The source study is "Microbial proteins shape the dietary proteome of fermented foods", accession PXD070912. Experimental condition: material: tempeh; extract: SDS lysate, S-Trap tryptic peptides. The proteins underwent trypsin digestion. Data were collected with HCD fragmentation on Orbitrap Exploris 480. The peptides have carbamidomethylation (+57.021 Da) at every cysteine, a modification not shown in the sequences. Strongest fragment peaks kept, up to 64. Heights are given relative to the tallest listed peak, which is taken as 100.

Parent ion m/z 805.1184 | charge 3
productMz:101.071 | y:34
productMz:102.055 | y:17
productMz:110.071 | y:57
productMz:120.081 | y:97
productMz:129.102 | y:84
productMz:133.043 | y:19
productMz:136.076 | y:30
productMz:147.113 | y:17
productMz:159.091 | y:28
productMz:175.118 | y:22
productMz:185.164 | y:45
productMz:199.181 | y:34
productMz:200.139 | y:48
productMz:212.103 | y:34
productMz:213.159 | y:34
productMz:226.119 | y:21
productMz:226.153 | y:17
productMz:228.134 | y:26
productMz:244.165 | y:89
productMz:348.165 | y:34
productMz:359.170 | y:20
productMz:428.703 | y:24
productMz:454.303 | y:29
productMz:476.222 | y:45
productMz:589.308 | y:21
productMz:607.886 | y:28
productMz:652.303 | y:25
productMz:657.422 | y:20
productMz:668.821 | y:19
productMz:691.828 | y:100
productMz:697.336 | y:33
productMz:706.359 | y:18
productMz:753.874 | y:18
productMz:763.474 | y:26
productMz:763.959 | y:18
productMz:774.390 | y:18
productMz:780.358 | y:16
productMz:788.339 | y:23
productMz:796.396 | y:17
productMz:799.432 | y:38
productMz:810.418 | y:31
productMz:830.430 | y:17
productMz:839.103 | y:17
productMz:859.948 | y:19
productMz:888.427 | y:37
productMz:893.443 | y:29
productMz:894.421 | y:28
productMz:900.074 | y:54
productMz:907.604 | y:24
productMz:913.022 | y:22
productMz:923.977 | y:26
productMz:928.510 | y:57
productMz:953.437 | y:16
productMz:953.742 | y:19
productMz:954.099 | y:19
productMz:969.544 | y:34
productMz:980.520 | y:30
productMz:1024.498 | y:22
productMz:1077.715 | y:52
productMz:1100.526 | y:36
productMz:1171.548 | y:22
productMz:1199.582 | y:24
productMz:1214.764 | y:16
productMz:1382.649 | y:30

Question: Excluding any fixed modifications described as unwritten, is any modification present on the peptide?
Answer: Yes, the peptide carries cyclisation to pyroglutamate on the N-terminus.

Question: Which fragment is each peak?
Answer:
* 147.113 = y1
* 244.165 = y2
* 454.303 = y4
* 907.604 = y8
* 1077.715 = y10
* 1214.764 = y11
* 607.886 = y11++
* 657.422 = y12++
* 763.474 = y14++
* 913.022 = y17++
* 969.544 = y18++
* 348.165 = b3
* 476.222 = b4
* 589.308 = b5
* 774.390 = b7
* 888.427 = b8
* 1100.526 = b10
* 1199.582 = b11
* 668.821 = b12++
* 697.336 = b13++
* 753.874 = b14++
* 810.418 = b15++
* 859.948 = b16++
* 923.977 = b17++
* 980.520 = b18++
* 129.102 = y1-H2O
* 226.153 = y2-H2O
* 799.432 = precursor-NH3+++
* 185.164 = LV-CO internal
* 200.139 = LN-CO internal
* 212.103 = NP internal
* 213.159 = LV internal
* 228.134 = LN internal
* 101.071 = imm. Q
* 110.071 = imm. H

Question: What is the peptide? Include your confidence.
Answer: [Gln->pyro-Glu]-QVHQLNANPDVHGILVQLPLPK
Estimated confidence: 0.99